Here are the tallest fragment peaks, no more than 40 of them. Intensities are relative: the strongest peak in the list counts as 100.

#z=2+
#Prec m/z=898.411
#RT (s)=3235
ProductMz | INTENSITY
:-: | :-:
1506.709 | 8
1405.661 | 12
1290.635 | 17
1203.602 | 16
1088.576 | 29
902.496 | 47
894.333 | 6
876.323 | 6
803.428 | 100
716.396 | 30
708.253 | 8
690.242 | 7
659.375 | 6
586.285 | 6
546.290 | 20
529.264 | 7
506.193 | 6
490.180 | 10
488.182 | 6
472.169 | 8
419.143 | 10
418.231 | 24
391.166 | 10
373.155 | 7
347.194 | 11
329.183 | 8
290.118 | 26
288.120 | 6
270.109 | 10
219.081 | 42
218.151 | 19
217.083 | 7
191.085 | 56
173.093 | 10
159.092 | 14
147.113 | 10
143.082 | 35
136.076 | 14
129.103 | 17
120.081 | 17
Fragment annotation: 129.103: y1-H2O, 147.113: y1, 159.092: imm W, 173.093: int(AT), 191.085: a2, 217.083: int(TD), 218.151: y2, 219.081: b2, 270.109: int(ATD-H2O), 288.120: int(ATD), 290.118: b3, 329.183: y3-H2O, 347.194: y3, 373.155: b4-H2O, 391.166: b4, 418.231: y4, 419.143: int(TDSD), 488.182: b5-H2O, 506.193: b5, 529.264: y5-NH3, 546.290: y5, 659.375: y6, 690.242: b7-H2O, 708.253: b7, 716.396: y7, 803.428: y8, 876.323: b8-H2O, 894.333: b8, 902.496: y9, 1088.576: y10, 1203.602: y11, 1290.635: y12, 1405.661: y13, 1506.709: y14
Best hit: SMATDSDWVSGLQAEAK (confidence 99%)
PTMs: none
Elemental formula: C75H118N20O29S
Monoisotopic mass: 1794.8094 Da
Intensity explained: 87%
Cleavages seen: 15 of 16
Measured neutral mass: 1794.807 Da

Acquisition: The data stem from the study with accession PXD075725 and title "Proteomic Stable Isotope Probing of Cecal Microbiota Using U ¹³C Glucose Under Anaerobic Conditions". Sample details: organism: mouse cecal microbiota; treatment: 100% U-13C glucose labelling; medium: deoxygenated M9 medium with 0.3 g/L sodium thioglycolate; setting: anaerobic incubation. The digesting enzyme was trypsin. Fragmentation: HCD; instrument: Orbitrap Fusion Lumos.